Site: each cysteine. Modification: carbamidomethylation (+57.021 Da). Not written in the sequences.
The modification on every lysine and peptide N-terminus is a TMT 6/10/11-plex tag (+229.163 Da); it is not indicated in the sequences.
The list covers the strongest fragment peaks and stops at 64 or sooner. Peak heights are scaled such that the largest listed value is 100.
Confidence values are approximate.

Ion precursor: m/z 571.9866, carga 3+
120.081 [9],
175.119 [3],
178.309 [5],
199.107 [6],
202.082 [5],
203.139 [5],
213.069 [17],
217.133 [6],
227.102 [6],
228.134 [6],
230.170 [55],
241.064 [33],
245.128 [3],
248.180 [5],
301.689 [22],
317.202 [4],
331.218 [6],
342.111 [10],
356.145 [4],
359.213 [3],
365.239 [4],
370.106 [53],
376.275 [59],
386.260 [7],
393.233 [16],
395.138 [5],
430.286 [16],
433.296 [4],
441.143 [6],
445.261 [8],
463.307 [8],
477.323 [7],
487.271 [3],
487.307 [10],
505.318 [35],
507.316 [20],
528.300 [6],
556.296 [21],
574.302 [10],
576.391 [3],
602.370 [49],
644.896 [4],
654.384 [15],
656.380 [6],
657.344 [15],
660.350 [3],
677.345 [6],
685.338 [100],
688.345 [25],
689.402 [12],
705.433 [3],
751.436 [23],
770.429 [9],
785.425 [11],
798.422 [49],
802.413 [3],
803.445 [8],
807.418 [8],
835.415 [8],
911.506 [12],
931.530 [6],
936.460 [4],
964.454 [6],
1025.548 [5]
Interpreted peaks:
* 199.107 = internal PE-CO
* 202.082 = internal NS
* 227.102 = internal PE
* 228.134 = internal LN
* 230.170 = whole tag
* 301.689 = y3++
* 365.239 = a1
* 376.275 = y1
* 393.233 = b1
* 487.307 = y2-H2O
* 505.318 = y2
* 528.300 = a2
* 556.296 = b2
* 602.370 = y3
* 657.344 = a3
* 685.338 = b3
* 689.402 = y4
* 770.429 = a4
* 798.422 = b4
* 803.445 = y5
* 911.506 = b5
* 1025.548 = b6
Proposed peptide: YYEILNSPEK
Certainty: near certain
Mods: only the fixed ones
Formula: C74[13C]8H126N14[15N]2O23
Mass error: -0.6 ppm
Bonds covered: 9 of 9
Order not fixed by the main ion series: none

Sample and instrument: Sample organism: Mus musculus. Sample details: material: jejunal tissue. The peptides result from digestion with trypsin. Spectra were acquired by HCD fragmentation; the instrument was Orbitrap Fusion Lumos.